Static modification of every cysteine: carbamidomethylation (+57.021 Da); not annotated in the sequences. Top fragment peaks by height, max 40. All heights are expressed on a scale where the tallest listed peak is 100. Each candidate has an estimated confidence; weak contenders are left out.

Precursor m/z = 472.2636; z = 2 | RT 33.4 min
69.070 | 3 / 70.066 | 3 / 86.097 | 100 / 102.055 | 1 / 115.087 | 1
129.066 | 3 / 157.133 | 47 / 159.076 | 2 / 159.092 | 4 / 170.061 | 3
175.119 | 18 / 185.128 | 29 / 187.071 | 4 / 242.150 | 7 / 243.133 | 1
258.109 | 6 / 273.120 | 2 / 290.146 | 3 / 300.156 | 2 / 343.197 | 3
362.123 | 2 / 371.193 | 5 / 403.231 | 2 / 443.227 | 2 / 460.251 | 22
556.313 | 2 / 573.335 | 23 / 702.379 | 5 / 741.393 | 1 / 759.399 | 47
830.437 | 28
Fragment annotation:
imm L/I: 86.097
imm E: 102.055
internal-AG: 129.066
a2: 157.133
internal-GE-28: 159.076
y1: 175.119
b2: 185.128
internal-GE: 187.071
b3: 242.150
internal-EL: 243.133
internal-AGE: 258.109
y2-17: 273.120
y2: 290.146
internal-GEL: 300.156
a4: 343.197
b4: 371.193
y3: 403.231
y4-17: 443.227
y4: 460.251
y5-17: 556.313
y5: 573.335
y6: 702.379
y7-18: 741.393
y7: 759.399
y8: 830.437
Ranking:
1. IAGELGLDR | 0.99
Molecular formula: C40H70N12O14
Mass error: -0.8 ppm
Share of listed intensity explained: 96%
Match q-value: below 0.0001
Protein's organism: Frankia alni
Measured neutral mass: 942.513 Da
Order taken from the database: none

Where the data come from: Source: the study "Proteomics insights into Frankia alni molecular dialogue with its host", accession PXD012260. The sample was taken from Frankia alni ACN14a. Recorded for this sample: strain: ACN14a. Digestion enzyme: trypsin. MS instrument: Q Exactive.